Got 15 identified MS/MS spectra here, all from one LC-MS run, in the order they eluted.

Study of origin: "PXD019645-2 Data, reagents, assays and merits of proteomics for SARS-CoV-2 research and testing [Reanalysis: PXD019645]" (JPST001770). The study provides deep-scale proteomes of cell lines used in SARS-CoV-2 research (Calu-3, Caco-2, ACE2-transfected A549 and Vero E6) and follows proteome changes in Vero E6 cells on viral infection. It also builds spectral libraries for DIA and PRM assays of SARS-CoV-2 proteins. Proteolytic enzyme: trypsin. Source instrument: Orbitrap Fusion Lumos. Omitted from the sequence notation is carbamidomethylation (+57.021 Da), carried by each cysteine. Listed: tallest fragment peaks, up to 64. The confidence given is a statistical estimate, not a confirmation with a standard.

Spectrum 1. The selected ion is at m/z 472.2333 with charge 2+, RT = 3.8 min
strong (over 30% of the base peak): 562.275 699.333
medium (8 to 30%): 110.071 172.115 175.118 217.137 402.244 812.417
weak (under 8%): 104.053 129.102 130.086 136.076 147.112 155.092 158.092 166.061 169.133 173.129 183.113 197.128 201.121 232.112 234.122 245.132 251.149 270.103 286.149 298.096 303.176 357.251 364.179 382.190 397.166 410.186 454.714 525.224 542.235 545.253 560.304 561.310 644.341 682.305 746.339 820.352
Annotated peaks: 104.05: immonium M; 110.07: immonium H; 158.09: y1-NH3; 175.12: y1; 217.14: a2; 245.13: b2; 251.15: int LH; 270.10: int HC-CO; 286.15: y2-NH3; 298.10: int HC; 303.18: y2; 364.18: b3-H2O; 382.19: b3; 397.17: int HCV; 402.24: y3; 525.22: int HCVQ; 545.25: y4-NH3; 562.28: y4; 682.31: y5-NH3; 699.33: y5; 812.42: y6
Candidate: MLHCVQR (secure, 99%)

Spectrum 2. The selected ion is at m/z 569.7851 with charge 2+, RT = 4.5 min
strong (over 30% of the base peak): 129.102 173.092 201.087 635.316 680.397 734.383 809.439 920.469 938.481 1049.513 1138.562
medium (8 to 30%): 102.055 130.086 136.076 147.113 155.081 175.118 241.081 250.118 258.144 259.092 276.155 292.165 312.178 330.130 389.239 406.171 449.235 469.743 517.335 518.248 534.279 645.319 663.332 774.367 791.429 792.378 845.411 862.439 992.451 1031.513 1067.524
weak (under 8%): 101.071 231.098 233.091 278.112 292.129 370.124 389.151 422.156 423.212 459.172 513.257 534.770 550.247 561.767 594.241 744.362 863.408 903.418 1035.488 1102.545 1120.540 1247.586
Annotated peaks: 102.06: immonium E; 129.10: y1-H2O; 130.09: y1-NH3; 136.08: immonium Y; 147.11: y1; 173.09: a2; 201.09: b2; 231.10: int EE-CO; 241.08: int EE-H2O; 258.14: y2-H2O; 259.09: int EE; 276.16: y2; 292.17: int YK; 330.13: b3; 389.24: y3; 422.16: int EEY; 459.17: b4; 469.74: y7++; 517.34: y4; 550.25: int EEYK; 680.40: y5; 791.43: y6-H2O; 809.44: y6; 863.41: b7; 920.47: y7-H2O; 938.48: y7; 992.45: b8; 1049.51: y8-H2O; 1067.52: y8; 1138.56: precursor
Candidate: AEEEYKLEK (secure, 99%)
Likely interfering peptide: NYQVWHHR, 2+, precursor 570.28. Ions: 175.12: y1; 278.11: b2; 312.18: y2; 406.17: b3; 449.24: y3; 635.32: y4; 734.38: y5; 862.44: y6

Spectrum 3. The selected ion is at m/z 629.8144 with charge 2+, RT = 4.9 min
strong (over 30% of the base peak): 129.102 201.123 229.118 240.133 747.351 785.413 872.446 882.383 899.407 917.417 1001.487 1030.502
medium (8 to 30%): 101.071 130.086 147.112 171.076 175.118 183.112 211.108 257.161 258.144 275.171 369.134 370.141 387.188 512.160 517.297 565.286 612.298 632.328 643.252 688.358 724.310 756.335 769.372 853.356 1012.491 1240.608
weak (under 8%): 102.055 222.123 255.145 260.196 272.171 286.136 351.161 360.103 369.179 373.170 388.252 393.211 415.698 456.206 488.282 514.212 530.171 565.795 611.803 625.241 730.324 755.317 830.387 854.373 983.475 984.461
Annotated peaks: 102.06: a1; 175.12: y1; 240.13: b2-H2O; 258.14: b2; 286.14: b5++; 369.18: b3-H2O; 387.19: b3; 393.21: y7++; 456.21: b4-H2O; 488.28: y4; 688.36: y6; 785.41: y7; 872.45: y8; 983.48: y9-H2O; 984.46: y9-NH3; 1001.49: y9
Candidate: EKESPAELAER (secure, 99%)

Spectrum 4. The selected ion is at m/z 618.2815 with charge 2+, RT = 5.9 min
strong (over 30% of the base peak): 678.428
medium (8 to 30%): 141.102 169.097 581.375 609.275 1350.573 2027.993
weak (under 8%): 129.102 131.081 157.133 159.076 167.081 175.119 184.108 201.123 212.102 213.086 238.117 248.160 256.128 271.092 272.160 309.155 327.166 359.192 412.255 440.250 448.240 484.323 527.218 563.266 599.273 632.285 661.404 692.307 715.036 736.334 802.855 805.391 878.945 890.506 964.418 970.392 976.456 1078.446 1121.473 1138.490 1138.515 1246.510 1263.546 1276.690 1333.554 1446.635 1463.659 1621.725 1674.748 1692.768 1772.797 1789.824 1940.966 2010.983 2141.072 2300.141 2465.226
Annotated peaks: 129.10: y1-H2O; 248.16: y2; 359.19: y3-H2O; 448.24: y4; 563.27: y5; 609.28: precursor-H2O++; 692.31: y6; 805.39: y7; 970.39: b9-H2O; 976.46: y9
Candidate: QMGNLEDAETK (probable, 90%)

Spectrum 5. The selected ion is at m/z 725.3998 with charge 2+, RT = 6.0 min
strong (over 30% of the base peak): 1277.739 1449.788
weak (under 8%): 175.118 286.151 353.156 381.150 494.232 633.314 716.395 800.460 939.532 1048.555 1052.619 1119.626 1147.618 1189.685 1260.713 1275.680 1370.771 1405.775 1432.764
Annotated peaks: 175.12: y1; 286.15: y2-NH3; 353.16: a4; 381.15: b4; 494.23: b5; 633.31: b6-NH3; 716.40: precursor-H2O++; 800.46: y7; 939.53: y8-NH3; 1048.56: b10; 1052.62: y9-NH3; 1119.63: a11; 1147.62: b11; 1189.69: y10-NH3; 1260.71: y11-NH3; 1275.68: b12; 1277.74: y11; 1449.79: precursor
Candidate: GDAHLRPTSLVQR (secure, 99%)

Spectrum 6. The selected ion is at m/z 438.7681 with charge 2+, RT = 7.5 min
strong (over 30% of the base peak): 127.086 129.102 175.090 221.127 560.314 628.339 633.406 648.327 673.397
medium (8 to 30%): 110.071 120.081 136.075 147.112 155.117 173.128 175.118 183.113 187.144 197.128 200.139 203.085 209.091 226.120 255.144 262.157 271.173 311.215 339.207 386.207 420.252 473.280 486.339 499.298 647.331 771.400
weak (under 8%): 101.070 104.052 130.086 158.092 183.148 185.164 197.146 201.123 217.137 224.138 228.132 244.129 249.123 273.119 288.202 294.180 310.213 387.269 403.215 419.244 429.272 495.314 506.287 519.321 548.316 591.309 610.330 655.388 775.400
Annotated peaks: 120.08: immonium F; 158.09: y1-NH3; 175.12: y1; 226.12: b2-H2O; 244.13: b2; 271.17: y2-NH3; 288.20: y2; 387.27: y3; 486.34: y4; 633.41: y5
Candidate: DKFVVLR (secure, 98%)

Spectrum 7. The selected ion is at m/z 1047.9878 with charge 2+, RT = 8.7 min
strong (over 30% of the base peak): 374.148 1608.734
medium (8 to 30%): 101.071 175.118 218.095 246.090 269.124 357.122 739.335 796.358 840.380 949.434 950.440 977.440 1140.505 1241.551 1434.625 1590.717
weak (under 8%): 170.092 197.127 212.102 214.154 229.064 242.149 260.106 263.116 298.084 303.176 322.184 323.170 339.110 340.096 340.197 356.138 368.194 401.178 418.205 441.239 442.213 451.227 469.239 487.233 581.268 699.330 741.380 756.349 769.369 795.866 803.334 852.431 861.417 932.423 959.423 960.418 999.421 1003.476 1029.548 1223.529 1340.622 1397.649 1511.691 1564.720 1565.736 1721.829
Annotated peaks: 101.07: immonium Q; 175.12: y1; 212.10: int PN; 214.15: int QL-CO; 218.10: a2; 229.06: b2-NH3; 242.15: int QL; 246.09: b2; 260.11: int MQ; 269.12: int PNG; 356.14: b3-H2O; 357.12: b3-NH3; 368.19: int PNGV; 374.15: b3; 401.18: y3-NH3; 418.21: y3; 469.24: int PNGVT; 487.23: b4; 581.27: y4; 699.33: y12++; 739.34: y6; 756.35: y13++; 795.87: y14-H2O++; 796.36: y14-NH3++; 840.38: y7; 861.42: y15++; 959.42: y8-H2O; 960.42: y8-NH3; 977.44: y8; 1140.51: y9; 1223.53: y10-H2O; 1241.55: y10; 1340.62: y11; 1397.65: y12; 1511.69: y13; 1590.72: y14-H2O; 1608.73: y14; 1721.83: y15
Candidate: NMQLPNGVTYHTGTYQDR (secure, 99%)

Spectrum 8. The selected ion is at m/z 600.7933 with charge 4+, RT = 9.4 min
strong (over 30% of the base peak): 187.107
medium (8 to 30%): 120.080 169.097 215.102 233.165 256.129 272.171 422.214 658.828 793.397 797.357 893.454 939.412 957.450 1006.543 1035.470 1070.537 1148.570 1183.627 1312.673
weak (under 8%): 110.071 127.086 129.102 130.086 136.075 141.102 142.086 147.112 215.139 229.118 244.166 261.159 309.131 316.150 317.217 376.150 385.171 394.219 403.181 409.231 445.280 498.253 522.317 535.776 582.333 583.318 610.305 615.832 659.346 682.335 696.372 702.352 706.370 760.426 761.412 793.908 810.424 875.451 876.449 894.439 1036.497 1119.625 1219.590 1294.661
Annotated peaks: 110.07: immonium H; 136.08: immonium Y; 256.13: int SPA; 272.17: y2; 309.13: b3; 316.15: int DVT; 376.15: int PYD; 394.22: a4; 403.18: int DVTS; 409.23: y3; 422.21: b4; 522.32: y4; 610.31: y10++; 658.83: y11++; 682.34: b6; 702.35: y12++; 760.43: y6; 793.40: y14-H2O++; 797.36: b7; 875.45: y7; 876.45: y7 iso1; 1035.47: y8; 1148.57: y9; 1219.59: y10
Candidate: HGNLPYDVTSPALCDTHLHPR (secure, 99%)
Likely interfering peptide: DVSSVELLM(ox)NNHQGIK, 3+, precursor 600.64. Ions: 147.11: y1; 215.10: b2; 317.22: y3; 445.28: y4; 582.33: y5; 810.42: y7; 1070.54: y9; 1183.63: y10; 1312.67: y11

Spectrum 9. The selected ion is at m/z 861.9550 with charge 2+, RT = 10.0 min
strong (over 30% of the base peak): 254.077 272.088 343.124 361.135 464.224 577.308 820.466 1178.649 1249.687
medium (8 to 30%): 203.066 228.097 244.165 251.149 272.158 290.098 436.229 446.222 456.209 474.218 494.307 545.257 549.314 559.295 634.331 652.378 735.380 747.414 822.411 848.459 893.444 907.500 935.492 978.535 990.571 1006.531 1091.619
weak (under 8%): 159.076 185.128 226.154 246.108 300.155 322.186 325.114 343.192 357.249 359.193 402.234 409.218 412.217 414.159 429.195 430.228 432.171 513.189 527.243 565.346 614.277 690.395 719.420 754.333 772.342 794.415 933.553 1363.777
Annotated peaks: 159.08: int SA; 185.13: int AL; 203.07: b2; 226.15: y2-H2O; 228.10: int SSA-H2O; 244.17: y2; 246.11: int SSA; 251.15: int HL; 272.09: b3-H2O; 272.16: int SAL; 290.10: b3; 322.19: int AHL; 343.12: b4-H2O; 357.25: y3; 359.19: int SSAL; 361.14: b4; 409.22: int SAHL; 446.22: a5; 456.21: b5-H2O; 464.22: int PASAH; 474.22: b5; 494.31: y4; 527.24: b6-H2O; 545.26: b6; 565.35: y5; 577.31: int PASAHL; 614.28: b7-H2O; 652.38: y6; 772.34: b9-H2O; 820.47: y8; 933.55: y9; 990.57: y10; 1091.62: y11; 1178.65: y12; 1249.69: y13
Candidate: DSSALASTGIPASAHLPK (secure, 99%)

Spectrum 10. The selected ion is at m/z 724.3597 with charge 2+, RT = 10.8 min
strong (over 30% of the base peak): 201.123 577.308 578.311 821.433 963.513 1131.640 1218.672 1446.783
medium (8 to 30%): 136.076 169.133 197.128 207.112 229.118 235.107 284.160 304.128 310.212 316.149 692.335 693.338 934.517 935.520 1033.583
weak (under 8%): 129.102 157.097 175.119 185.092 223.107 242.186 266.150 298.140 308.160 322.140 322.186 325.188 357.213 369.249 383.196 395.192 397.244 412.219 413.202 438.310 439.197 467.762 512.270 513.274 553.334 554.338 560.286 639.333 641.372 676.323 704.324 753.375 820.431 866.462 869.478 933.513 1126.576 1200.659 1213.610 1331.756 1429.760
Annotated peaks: 129.10: y1-H2O; 136.08: immonium Y; 207.11: a2; 235.11: b2; 242.19: y2-H2O; 304.13: b3-H2O; 322.14: b3; 639.33: y5; 753.38: y6; 866.46: y7; 963.51: y8; 1126.58: y9; 1213.61: y10
Candidate: AYSYPLNSYELK (probable, 90%)

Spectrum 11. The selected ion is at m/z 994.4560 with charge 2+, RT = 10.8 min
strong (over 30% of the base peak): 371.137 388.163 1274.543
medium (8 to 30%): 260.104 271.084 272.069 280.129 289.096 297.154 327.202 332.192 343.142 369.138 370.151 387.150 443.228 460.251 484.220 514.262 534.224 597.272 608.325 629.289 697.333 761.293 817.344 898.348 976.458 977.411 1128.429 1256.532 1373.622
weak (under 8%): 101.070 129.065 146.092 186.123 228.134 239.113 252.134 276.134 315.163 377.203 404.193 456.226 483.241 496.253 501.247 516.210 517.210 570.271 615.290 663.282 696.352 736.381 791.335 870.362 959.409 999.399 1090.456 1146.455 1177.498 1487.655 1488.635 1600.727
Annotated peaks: 101.07: a1; 228.13: int IN; 239.11: int HT; 260.10: int CV; 271.08: b2-H2O; 272.07: b2-NH3; 289.10: b2; 327.20: int VIN; 370.15: b3-H2O; 371.14: b3-NH3; 377.20: y3; 388.16: b3; 483.24: b4-H2O; 484.22: b4-NH3; 496.25: y4-H2O; 501.25: b4; 514.26: y4; 597.27: b5-H2O; 615.29: b5; 629.29: y5; 696.35: b6-H2O; 697.33: b6-NH3; 817.34: y7; 1090.46: y9; 1177.50: y10; 1256.53: y11-H2O; 1274.54: y11; 1373.62: y12; 1487.66: y13; 1600.73: y14
Candidate: QCVINVPSLCGMDHTEK (secure, 99%)

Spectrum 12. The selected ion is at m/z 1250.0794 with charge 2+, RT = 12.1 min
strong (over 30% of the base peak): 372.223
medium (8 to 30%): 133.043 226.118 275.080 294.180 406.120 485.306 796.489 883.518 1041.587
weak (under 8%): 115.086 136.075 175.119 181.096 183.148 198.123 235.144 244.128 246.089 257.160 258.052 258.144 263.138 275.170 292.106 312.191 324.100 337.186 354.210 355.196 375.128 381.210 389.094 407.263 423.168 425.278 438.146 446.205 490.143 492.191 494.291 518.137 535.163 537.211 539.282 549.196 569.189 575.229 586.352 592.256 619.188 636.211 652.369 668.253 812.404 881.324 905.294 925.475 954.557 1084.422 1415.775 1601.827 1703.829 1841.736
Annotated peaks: 133.04: immonium C(cam); 136.08: immonium Y; 198.12: int PQ-CO; 226.12: int PQ; 235.14: a2; 246.09: int NM; 257.16: y2-H2O; 258.14: y2-NH3; 263.14: b2; 275.08: int CN; 275.17: y2; 294.18: int PLT-H2O; 312.19: int PLT; 324.10: int YC; 354.21: y3-H2O; 355.20: y3-NH3; 372.22: y3; 406.12: int CNM; 423.17: b3; 438.15: int YCN; 485.31: y4; 535.16: int CNME; 537.21: b4; 586.35: y5; 668.25: b5; 796.49: y7; 881.32: b7-NH3; 883.52: y8; 954.56: y9; 1041.59: y10; 1601.83: y15
Candidate: VYCNMETGETCISASPLTIPQK (secure, 99%)

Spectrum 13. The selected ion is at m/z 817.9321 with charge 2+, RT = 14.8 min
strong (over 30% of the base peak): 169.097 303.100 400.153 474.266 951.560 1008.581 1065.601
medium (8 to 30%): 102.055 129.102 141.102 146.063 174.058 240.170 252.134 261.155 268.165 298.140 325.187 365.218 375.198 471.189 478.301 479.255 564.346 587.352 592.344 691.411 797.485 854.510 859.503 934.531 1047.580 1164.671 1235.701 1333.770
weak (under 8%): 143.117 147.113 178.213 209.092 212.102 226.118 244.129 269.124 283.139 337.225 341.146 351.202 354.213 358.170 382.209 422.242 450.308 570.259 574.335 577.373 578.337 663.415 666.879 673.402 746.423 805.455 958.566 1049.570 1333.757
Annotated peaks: 102.06: immonium E; 129.10: y1-H2O; 141.10: int PA-CO; 146.06: a1; 147.11: y1; 169.10: int PA; 174.06: b1; 212.10: int GGP; 244.13: y2-NH3; 252.13: int PGP; 261.16: y2; 268.17: int PAV; 269.12: int GGPG; 298.14: int EPA; 303.10: b2; 325.19: int PAVG; 358.17: y3-NH3; 365.22: int PGPL; 375.20: y3; 382.21: int PAVGG; 400.15: b3; 471.19: b4; 474.27: y4; 478.30: int PGPLI; 570.26: b5; 577.37: int PGPLIV; 587.35: y5; 666.88: y14++; 797.49: y7; 854.51: y8; 934.53: y9-NH3; 951.56: y9; 1008.58: y10; 1065.60: y11; 1164.67: y12; 1235.70: y13
Candidate: (ac)-MEPAVGGPGPLIVNNK (secure, 99%)

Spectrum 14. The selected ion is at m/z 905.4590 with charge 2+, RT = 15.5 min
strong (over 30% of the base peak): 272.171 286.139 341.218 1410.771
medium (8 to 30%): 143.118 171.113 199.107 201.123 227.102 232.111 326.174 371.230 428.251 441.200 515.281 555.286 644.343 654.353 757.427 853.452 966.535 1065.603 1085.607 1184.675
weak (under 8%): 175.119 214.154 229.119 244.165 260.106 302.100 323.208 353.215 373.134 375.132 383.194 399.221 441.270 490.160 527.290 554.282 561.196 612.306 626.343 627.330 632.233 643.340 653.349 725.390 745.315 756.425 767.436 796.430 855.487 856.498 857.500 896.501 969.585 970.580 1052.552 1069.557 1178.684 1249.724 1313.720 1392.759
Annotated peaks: 175.12: y1; 232.11: a2; 260.11: b2; 272.17: y2; 302.10: int DDA; 341.22: int VLGA; 373.13: int DDAA; 375.13: b3; 490.16: b4; 561.20: b5; 612.31: y6; 632.23: b6; 725.39: y7; 745.32: b7; 796.43: y8; 853.45: y9; 966.54: y10; 1065.60: y11; 1178.68: y12; 1249.72: y13
Candidate: CVDDAAIVLGALAGPDPR (secure, 99%)

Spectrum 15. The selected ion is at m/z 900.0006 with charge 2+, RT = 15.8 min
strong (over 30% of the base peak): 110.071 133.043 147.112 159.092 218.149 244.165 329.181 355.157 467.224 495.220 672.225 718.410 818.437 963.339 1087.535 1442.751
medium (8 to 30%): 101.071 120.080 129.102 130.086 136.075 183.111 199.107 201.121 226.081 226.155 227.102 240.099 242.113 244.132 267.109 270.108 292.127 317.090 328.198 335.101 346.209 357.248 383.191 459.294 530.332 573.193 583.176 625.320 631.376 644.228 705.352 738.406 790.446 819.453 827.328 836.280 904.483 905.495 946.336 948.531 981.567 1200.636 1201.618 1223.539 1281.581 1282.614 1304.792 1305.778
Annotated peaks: 110.07: immonium H; 129.10: y1-H2O; 130.09: y1-NH3; 147.11: y1; 201.12: a2; 226.16: y2-H2O; 244.17: y2; 270.11: int PDG; 357.25: y3; 383.19: int LPDG; 467.22: a4; 495.22: b4; 625.32: int PDGILE; 705.35: b6; 790.45: a7; 818.44: b7; 981.57: y9; 1087.54: b10; 1200.64: b11; 1304.79: y12; 1442.75: b13
Candidate: DLEHPLLPDGILEIPK (secure, 99%)